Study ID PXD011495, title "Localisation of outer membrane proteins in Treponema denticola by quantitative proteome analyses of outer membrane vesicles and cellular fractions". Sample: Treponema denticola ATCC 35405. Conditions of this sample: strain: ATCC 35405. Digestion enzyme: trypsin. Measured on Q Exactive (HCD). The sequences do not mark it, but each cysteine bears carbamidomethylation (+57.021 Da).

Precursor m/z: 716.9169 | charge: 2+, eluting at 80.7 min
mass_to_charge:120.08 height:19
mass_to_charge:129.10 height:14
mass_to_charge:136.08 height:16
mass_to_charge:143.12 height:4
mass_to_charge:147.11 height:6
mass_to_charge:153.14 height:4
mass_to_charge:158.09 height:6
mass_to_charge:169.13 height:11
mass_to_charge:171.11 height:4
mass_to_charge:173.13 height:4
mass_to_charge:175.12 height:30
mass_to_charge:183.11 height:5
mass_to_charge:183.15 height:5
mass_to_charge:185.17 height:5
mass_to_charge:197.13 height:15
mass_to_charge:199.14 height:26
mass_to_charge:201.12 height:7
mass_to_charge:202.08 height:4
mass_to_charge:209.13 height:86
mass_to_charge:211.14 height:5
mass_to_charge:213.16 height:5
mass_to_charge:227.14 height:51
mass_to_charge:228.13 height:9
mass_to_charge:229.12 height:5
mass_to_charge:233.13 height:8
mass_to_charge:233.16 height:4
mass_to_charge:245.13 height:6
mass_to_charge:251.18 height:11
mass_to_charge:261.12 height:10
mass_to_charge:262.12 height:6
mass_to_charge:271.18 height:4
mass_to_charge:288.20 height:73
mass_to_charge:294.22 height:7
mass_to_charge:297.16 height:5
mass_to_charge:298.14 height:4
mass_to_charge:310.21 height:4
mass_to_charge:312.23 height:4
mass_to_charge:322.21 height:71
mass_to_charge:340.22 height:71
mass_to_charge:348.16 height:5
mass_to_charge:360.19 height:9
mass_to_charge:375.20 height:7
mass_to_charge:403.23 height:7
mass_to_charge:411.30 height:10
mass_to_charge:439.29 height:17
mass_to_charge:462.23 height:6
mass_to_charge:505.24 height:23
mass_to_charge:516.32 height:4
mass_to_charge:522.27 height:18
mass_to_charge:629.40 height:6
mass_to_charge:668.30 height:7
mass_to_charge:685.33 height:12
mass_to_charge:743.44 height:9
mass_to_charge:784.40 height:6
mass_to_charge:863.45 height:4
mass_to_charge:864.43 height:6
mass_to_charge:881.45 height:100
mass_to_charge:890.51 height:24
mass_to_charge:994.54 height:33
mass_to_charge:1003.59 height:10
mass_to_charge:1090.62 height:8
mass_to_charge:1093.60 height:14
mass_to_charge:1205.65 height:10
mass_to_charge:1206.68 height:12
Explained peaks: y1 at 175.12; y4 at 522.27; y5 at 685.33; y6 at 784.40; y7 at 881.45; y8 at 994.54; y9 at 1093.60; y10 at 1206.68; b2 at 227.14; b3 at 340.22; b4 at 439.29; y1-NH3 at 158.09; y2-NH3 at 245.13; y4-NH3 at 505.24; y5-NH3 at 668.30; y7-H2O at 863.45; y7-NH3 at 864.43; b2-H2O at 209.13; b3-H2O at 322.21; a2 at 199.14; a3 at 312.23; a4 at 411.30; int(PV-CO) at 169.13; int(SL-CO) at 173.13; int(SL-H2O) at 183.11; int(LP-CO) at 183.15; int(LV-CO) at 185.17; int(PV) at 197.13; int(SL) at 201.12; int(LP) at 211.14; int(LV) at 213.16; int(YP-CO) at 233.13; int(YP) at 261.12; int(VLP) at 310.21; int(PYS) at 348.16; int(PVY) at 360.19; immonium Y at 136.08
Putative peptide: (+26)-ISLVLPVYPYSR
Match probability: 0.90
Monoisotopic mass: 1431.8126 Da; Intensity explained: 73%; From protein: ribose-phosphate diphosphokinase (prs, Q73J53); Organism: Treponema denticola; Neutral mass: 1431.819 Da; Stretches of unproven order: I1-S2, P9-S11